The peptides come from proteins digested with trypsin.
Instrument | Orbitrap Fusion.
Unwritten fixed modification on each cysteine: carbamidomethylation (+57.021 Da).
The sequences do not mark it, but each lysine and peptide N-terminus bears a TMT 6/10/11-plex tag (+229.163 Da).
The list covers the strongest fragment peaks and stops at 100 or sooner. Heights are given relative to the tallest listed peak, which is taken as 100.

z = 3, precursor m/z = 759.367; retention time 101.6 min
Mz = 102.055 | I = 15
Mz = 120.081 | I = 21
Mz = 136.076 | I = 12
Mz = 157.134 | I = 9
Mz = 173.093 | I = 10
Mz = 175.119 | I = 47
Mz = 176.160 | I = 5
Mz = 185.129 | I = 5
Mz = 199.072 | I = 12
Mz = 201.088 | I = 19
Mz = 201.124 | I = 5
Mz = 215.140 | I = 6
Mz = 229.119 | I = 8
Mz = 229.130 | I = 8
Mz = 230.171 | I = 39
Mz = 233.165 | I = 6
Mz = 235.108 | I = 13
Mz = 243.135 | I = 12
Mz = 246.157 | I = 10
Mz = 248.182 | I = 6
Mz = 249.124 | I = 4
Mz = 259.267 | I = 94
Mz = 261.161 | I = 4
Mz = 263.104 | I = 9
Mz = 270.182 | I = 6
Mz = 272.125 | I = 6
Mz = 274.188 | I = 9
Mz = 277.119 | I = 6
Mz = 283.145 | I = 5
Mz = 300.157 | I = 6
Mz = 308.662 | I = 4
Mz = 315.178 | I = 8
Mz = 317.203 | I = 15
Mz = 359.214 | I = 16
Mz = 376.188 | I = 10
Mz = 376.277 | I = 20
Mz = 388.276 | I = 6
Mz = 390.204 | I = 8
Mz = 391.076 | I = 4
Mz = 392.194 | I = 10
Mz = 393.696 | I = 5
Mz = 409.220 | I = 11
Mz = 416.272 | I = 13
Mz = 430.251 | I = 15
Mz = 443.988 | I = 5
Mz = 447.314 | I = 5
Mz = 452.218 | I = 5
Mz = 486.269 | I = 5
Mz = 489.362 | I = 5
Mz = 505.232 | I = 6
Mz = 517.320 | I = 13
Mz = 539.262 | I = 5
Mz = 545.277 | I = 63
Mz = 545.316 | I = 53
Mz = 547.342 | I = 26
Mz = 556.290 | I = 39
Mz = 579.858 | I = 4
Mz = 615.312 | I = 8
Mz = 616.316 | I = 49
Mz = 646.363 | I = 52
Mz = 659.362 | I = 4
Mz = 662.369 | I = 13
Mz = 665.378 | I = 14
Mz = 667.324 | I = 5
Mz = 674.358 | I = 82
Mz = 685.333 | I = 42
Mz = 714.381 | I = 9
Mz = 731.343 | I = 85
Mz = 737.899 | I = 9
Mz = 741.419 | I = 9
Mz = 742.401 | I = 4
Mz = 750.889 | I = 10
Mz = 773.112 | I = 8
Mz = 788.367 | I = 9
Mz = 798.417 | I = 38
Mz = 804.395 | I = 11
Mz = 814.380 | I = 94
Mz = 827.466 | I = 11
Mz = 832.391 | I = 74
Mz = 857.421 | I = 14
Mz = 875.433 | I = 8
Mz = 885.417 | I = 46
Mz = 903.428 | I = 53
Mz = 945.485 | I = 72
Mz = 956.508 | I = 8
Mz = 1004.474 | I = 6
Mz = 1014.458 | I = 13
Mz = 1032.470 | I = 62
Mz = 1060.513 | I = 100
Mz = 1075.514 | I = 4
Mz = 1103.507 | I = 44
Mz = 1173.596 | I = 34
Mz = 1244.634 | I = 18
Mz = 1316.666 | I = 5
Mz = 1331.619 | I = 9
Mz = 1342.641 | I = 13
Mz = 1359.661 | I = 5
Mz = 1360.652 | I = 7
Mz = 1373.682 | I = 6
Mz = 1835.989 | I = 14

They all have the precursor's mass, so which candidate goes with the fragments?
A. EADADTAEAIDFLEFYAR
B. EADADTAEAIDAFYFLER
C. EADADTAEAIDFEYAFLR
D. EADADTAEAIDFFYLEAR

A fits best.

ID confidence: secure
Ion assignments:
y1	175.119
y2	246.157
y3	409.220
y4	556.290
y5	685.333
y6	798.417
y7	945.485
y8	1060.513
y9	1173.596
y10	1244.634
y11	1373.682
b1	359.214
b2	430.251
b3	545.277
b4	616.316
b5	731.343
b6	832.391
b7	903.428
b8	1032.470
b9	1103.507
b11	1331.619
y2-NH3	229.130
y3-NH3	392.194
y4-NH3	539.262
y5-H2O	667.324
b6-H2O	814.380
b7-H2O	885.417
b8-H2O	1014.458
a6	804.395
a7	875.433
a8	1004.474
a9	1075.514
AI-CO internal	157.134
TA internal	173.093
AI internal	185.129
AE internal	201.088
ID-CO internal	201.124
LE-CO internal	215.140
ID internal	229.119
FL-CO internal	233.165
YA internal	235.108
LE internal	243.135
EF-CO internal	249.124
FL internal	261.161
DF internal	263.104
AEA internal	272.125
EF internal	277.119
AID internal	300.157
IDF internal	376.188
FLE internal	390.204
DFLE internal	505.232
imm E	102.055
imm F	120.081
imm Y	136.076
intact tag	230.171